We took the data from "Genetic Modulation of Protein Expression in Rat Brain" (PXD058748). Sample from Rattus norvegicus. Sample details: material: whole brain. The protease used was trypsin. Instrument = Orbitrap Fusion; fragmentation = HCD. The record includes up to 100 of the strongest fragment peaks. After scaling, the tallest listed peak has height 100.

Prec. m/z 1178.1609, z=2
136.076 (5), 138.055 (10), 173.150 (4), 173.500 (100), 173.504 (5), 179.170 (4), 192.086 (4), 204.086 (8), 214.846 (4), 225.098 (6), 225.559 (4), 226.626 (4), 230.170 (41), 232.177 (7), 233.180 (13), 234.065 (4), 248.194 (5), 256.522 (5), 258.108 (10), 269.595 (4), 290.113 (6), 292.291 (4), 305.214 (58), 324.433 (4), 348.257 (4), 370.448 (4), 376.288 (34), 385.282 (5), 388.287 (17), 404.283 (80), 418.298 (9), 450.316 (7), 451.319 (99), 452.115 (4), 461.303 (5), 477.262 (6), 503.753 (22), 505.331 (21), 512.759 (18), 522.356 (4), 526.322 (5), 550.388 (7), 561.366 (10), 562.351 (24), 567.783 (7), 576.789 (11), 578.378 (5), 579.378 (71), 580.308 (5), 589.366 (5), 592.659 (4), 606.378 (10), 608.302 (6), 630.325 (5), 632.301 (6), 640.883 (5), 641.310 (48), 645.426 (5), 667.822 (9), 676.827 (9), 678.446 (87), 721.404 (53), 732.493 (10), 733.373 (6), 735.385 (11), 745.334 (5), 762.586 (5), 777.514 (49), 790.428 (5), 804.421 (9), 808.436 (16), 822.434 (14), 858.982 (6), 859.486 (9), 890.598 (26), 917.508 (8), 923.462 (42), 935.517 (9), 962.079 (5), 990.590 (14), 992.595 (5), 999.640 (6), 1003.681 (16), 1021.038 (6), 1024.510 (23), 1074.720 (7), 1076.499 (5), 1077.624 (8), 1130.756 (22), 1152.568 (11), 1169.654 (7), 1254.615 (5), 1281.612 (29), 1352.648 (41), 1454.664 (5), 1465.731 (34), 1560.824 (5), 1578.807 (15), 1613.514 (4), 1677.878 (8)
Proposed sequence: [+304.2071]-VTTDSDTQEAIIVVQK[+304.2071], firm, 99%
PTMs: a TMTpro tag on the N-terminus and a TMTpro tag on K16
Elemental formula: C90[13C]14H177N21[15N]4O35
Calculated mass: 2354.3190 Da
Mass error: -5.0 ppm
Share of listed intensity explained: 57%
Source protein: Cadherin-22 (Cdh22, Q63315)
Protein positions: 326-341
Organism: Rattus norvegicus
Explained peaks: 451.319 [y1] | 678.446 [y3] | 404.283 [b1] | 579.378 [y2] | 305.214 [tag ion] | 721.404 [b4] | 777.514 [y4] | 923.462 [b6] | 1352.648 [b10] | 376.288 [a1] | 1465.731 [b11] | 1281.612 [b9] | 890.598 [y5] | 562.351 [y2-NH3] | 1024.510 [b7] | 505.331 [b2] | 808.436 [b5] | 1003.681 [y6] | 1578.807 [b12] | 1152.568 [b8] | 258.108 [internal QE] | 561.366 [y2-H2O] | 606.378 [b3] | 1677.878 [b13] | 1169.654 [precursor-NH3^2] | 1074.720 [y7] | 790.428 [b5-H2O] | 578.378 [a3]